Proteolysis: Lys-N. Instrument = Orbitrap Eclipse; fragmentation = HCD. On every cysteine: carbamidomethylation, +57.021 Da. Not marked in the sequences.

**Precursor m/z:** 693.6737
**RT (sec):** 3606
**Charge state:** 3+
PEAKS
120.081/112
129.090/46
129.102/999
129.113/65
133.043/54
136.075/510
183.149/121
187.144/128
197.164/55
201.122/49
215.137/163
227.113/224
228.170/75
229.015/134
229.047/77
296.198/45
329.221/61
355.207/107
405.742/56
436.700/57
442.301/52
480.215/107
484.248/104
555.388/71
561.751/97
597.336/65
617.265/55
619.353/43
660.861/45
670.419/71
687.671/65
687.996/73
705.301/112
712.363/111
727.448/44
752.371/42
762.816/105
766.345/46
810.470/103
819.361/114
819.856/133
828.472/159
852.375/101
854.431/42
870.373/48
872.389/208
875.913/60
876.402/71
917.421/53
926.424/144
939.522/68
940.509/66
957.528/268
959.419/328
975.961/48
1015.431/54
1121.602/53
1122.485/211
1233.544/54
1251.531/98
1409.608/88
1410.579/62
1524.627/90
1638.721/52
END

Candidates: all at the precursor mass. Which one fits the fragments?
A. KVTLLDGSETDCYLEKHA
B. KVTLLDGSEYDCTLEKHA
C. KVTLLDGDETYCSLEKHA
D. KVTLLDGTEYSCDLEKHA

Choose D, KVTLLDGTEYSCDLEKHA. Matched b and y ions by option: 18 for A, 18 for B, 18 for C and 28 for D.

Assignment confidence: confident, 99%
Peak labels: 133.04 is Imm-C(cam) | 136.08 is Imm-Y | 187.14 is internal TL-CO | 201.12 is internal VT | 215.14 is internal TL | 227.11 is y2 | 228.17 is b2 | 329.22 is b3 | 355.21 is y3 | 405.74 is b8-H2O++ | 436.70 is y7++ | 442.30 is b4 | 480.22 is y8++ | 484.25 is y4 | 555.39 is b5 | 561.75 is y9++ | 597.34 is y5 | 617.27 is y10-H2O++ | 670.42 is b6 | 687.67 is precursor-H2O+++ | 688.00 is precursor-NH3+++ | 705.30 is y12++ | 712.36 is y6 | 727.45 is b7 | 762.82 is y13++ | 810.47 is b8-H2O | 819.36 is y14++ | 819.86 is y14++ iso1 | 828.47 is b8 | 872.39 is y7 | 875.91 is y15++ | 917.42 is y16-H2O++ | 926.42 is y16++ | 939.52 is b9-H2O | 940.51 is b9-NH3 | 957.53 is b9 | 959.42 is y8 | 975.96 is y17++ | 1122.49 is y9 | 1233.54 is y10-H2O | 1251.53 is y10 | 1409.61 is y12 | 1524.63 is y13